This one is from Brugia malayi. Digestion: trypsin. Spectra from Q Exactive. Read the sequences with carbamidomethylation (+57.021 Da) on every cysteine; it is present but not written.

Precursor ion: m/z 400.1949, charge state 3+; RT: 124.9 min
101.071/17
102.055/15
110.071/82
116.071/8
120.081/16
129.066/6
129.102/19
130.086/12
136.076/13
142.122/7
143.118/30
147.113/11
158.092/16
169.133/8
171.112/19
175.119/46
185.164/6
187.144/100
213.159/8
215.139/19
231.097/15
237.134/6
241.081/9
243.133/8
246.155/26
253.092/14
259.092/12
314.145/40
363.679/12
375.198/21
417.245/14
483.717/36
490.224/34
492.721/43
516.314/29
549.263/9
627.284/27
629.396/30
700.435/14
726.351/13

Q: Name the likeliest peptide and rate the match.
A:
- TLEEVHDEAR - secure

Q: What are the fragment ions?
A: 102.055 [Imm-E] | 110.071 [Imm-H] | 158.092 [y1-NH3] | 175.119 [y1] | 187.144 [a2] | 215.139 [b2] | 231.097 [internal EE-CO] | 237.134 [internal VH] | 241.081 [internal EE-H2O] | 243.133 [internal LE] | 246.155 [y2] | 253.092 [internal HD] | 259.092 [internal EE] | 314.145 [y5(2+)] | 363.679 [y6(2+)] | 375.198 [y3] | 483.717 [y8-H2O(2+)] | 490.224 [y4] | 492.721 [y8(2+)] | 549.263 [y9(2+)] | 627.284 [y5] | 726.351 [y6]

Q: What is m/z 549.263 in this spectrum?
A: mz=549.263; ion=y9(2+); description=the last 9 residues (LEEVHDEAR), charge 2+

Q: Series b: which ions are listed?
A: b2.

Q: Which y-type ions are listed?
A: y1, y2, y3, y4, y5, y6, y8 and y9.